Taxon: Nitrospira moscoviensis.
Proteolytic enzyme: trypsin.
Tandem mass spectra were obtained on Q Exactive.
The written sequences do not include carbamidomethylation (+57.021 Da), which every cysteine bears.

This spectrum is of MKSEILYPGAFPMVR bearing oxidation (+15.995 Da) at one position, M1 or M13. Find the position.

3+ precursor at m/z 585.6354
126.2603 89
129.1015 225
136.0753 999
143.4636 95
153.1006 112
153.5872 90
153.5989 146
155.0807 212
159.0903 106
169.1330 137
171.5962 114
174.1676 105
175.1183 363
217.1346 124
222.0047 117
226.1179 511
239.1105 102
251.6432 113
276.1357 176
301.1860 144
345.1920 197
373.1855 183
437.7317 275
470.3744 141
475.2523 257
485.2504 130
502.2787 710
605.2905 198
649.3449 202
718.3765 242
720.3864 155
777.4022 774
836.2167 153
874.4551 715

Evidence: y4 at 502.2787, y7 at 777.4022 and y8 at 874.4551. Fits M1. Does not fit M13. site: M1 | peptide: M(ox)KSEILYPGAFPMVR.

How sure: firm
Assigned peaks:
y1	175.1183
y4	502.2787
y4 2+	251.6432
y5	649.3449
y6	720.3864
y7	777.4022
y8	874.4551
y8 2+	437.7317
b2	276.1357
b5	605.2905
b6	718.3765
y4-NH3	485.2504
internal PG	155.0807
internal PGA	226.1179
internal PGAF	373.1855
imm. Y	136.0753